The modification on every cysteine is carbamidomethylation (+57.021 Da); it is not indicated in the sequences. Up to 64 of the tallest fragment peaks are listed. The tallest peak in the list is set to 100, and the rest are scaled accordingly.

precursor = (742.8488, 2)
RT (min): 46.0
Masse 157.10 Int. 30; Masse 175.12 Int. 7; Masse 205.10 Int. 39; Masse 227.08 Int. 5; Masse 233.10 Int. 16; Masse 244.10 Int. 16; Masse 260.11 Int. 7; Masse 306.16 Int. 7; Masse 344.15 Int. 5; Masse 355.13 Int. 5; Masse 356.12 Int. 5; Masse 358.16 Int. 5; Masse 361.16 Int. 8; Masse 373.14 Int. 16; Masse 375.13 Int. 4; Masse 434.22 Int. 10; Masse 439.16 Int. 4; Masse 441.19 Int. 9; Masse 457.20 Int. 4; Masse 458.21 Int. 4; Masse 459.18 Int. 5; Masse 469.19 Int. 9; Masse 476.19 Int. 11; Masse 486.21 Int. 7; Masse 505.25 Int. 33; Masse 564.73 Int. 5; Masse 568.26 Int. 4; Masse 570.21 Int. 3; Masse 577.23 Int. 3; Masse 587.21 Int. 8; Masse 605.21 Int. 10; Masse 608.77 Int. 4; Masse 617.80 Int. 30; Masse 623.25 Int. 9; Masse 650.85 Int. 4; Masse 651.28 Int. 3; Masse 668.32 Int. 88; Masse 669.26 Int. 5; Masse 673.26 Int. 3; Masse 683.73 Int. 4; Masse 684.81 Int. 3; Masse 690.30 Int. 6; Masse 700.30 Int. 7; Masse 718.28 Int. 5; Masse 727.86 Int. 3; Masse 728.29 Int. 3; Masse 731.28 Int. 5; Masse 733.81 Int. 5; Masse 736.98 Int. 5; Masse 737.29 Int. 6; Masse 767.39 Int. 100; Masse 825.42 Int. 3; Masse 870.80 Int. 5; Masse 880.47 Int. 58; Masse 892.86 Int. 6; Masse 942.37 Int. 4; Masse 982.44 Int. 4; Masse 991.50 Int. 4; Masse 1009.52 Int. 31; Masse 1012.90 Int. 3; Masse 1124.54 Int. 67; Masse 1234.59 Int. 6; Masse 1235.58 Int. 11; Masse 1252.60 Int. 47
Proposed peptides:
* TMQDEIVYAQMR [high]
Mods: none | Theoretical neutral mass: 1483.6799 Da | Precursor error: +2.1 ppm | Share of listed intensity explained: 73% | Backbone bonds with an ion: 10 of 11 | Source protein: non-specific serine/threonine protein kinase (TGME49_253440, S8FAN7) | Position in protein: 1015-1026 | Measured neutral mass: 1483.683 Da
Annotated peaks:
Masse 157.10 Int. 30 <?>; Masse 175.12 Int. 7 <y1>; Masse 205.10 Int. 39 <a2>; Masse 227.08 Int. 5 <?>; Masse 233.10 Int. 16 <b2>; Masse 244.10 Int. 16 <internal-QD>; Masse 260.11 Int. 7 <?>; Masse 306.16 Int. 7 <y2>; Masse 344.15 Int. 5 <?>; Masse 355.13 Int. 5 <?>; Masse 356.12 Int. 5 <?>; Masse 358.16 Int. 5 <internal-DEI>; Masse 361.16 Int. 8 <b3>; Masse 373.14 Int. 16 <internal-QDE>; Masse 375.13 Int. 4 <internal-MQD>; Masse 434.22 Int. 10 <y3>; Masse 439.16 Int. 4 <?>; Masse 441.19 Int. 9 <?>; Masse 457.20 Int. 4 <?>; Masse 458.21 Int. 4 <?>; Masse 459.18 Int. 5 <?>; Masse 469.19 Int. 9 <?>; Masse 476.19 Int. 11 <?>; Masse 486.21 Int. 7 <?>; Masse 505.25 Int. 33 <y4>; Masse 564.73 Int. 5 <?>; Masse 568.26 Int. 4 <?>; Masse 570.21 Int. 3 <?>; Masse 577.23 Int. 3 <?>; Masse 587.21 Int. 8 <b5-H2O>; Masse 605.21 Int. 10 <?>; Masse 608.77 Int. 4 <?>; Masse 617.80 Int. 30 <y10-H2O++>; Masse 623.25 Int. 9 <?>; Masse 650.85 Int. 4 <?>; Masse 651.28 Int. 3 <?>; Masse 668.32 Int. 88 <y5>; Masse 669.26 Int. 5 <?>; Masse 673.26 Int. 3 <?>; Masse 683.73 Int. 4 <?>; Masse 684.81 Int. 3 <?>; Masse 690.30 Int. 6 <?>; Masse 700.30 Int. 7 <b6-H2O>; Masse 718.28 Int. 5 <?>; Masse 727.86 Int. 3 <?>; Masse 728.29 Int. 3 <?>; Masse 731.28 Int. 5 <?>; Masse 733.81 Int. 5 <?>; Masse 736.98 Int. 5 <?>; Masse 737.29 Int. 6 <?>; Masse 767.39 Int. 100 <y6>; Masse 825.42 Int. 3 <?>; Masse 870.80 Int. 5 <?>; Masse 880.47 Int. 58 <y7>; Masse 892.86 Int. 6 <?>; Masse 942.37 Int. 4 <?>; Masse 982.44 Int. 4 <?>; Masse 991.50 Int. 4 <y8-H2O>; Masse 1009.52 Int. 31 <y8>; Masse 1012.90 Int. 3 <?>; Masse 1124.54 Int. 67 <y9>; Masse 1234.59 Int. 6 <y10-H2O>; Masse 1235.58 Int. 11 <y10-NH3>; Masse 1252.60 Int. 47 <y10>

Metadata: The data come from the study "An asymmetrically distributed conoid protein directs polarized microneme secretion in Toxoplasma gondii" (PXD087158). Taxonomy: Toxoplasma gondii ME49. Recorded for this sample: extract: streptavidin enrichment of biotinylated proteins, in-gel tryptic digest. The digest was prepared with trypsin.